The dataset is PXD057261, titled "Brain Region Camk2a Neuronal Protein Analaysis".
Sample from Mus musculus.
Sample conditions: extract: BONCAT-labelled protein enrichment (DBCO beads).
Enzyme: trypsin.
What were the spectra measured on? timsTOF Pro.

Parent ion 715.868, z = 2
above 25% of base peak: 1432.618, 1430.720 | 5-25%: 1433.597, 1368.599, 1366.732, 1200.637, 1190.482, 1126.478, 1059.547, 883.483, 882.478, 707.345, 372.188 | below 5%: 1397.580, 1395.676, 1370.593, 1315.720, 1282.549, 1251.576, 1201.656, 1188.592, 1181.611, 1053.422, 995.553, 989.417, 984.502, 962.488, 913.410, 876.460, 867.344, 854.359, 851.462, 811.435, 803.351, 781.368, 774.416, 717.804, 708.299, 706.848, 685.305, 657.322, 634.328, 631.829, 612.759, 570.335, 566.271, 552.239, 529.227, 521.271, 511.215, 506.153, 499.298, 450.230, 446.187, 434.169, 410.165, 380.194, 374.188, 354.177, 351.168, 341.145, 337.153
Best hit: NKEPSTGPVAVM[Oxidation]GK, probability 90%
PTMs: oxidation on M12 | Formula: C60H103N17O21S | Calculated monoisotopic mass: 1429.7235 Da | Intensity explained: 35% | Species: Mus musculus | Precursor neutral mass: 1429.721 Da
Peak labels:
precursor	1430.720
y11	1059.547
b3	372.188
precursor-NH3++	707.345
y8	774.416
y11-CH4SO	995.553
b3-H2O	354.177
y10	962.488
y3	351.168
y5	521.271
y12	1188.592
b6	657.322
y4	450.230